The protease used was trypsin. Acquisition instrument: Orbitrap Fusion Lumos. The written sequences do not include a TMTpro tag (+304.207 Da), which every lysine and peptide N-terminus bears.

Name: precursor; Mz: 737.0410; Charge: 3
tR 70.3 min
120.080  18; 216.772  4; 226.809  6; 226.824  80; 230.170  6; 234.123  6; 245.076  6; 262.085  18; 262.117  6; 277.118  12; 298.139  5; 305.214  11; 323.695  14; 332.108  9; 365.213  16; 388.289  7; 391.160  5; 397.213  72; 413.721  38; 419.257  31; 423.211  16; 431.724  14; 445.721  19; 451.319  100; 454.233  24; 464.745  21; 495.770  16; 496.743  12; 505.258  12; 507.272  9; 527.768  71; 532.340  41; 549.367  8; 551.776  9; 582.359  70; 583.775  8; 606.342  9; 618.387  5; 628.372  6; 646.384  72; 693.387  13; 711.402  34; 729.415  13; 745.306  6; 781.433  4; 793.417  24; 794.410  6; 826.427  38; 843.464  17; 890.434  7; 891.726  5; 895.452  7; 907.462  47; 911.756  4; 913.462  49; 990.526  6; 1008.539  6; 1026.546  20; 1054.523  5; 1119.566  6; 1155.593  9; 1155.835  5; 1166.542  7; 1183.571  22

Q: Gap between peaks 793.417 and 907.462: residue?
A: Gap 114.045: asparagine (N), residue mass 114.043.

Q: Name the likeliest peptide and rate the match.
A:
1) NLNM[Oxidation]NFELSDEMK (0.99)

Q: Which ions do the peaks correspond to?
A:
ion	m/z
y1	451.319
y2	582.359
y3	711.402
y4	826.427
y4 2+	413.721
y5	913.462
y6	1026.546
y7	1155.593
b1	419.257
b2	532.340
b3	646.384
b4	793.417
b5	907.462
b6	1054.523
b7	1183.571
y3-H2O	693.387
y5-H2O	895.452
y6-H2O	1008.539
y6-NH3 2+	505.258
b3-H2O	628.372
b5-CH4SO	843.464
b5-NH3	890.434
b6-CH4SO	990.526
b7-CH4SO	1119.566
b7-NH3	1166.542
a3	618.387
NF-CO internal	234.123
DE internal	245.076
NM[Oxidation] internal	262.085
NF internal	262.117
FE internal	277.118
SDE internal	332.108
NFE internal	391.160
imm F	120.080
cleaved tag	305.214

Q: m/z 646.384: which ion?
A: m/z: 646.384 | Ion: b3 | Description: the first 3 residues (NLN), charge 1+

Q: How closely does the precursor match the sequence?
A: Using the theoretical m/z of 737.0423, one obtains an error of -1.8 ppm.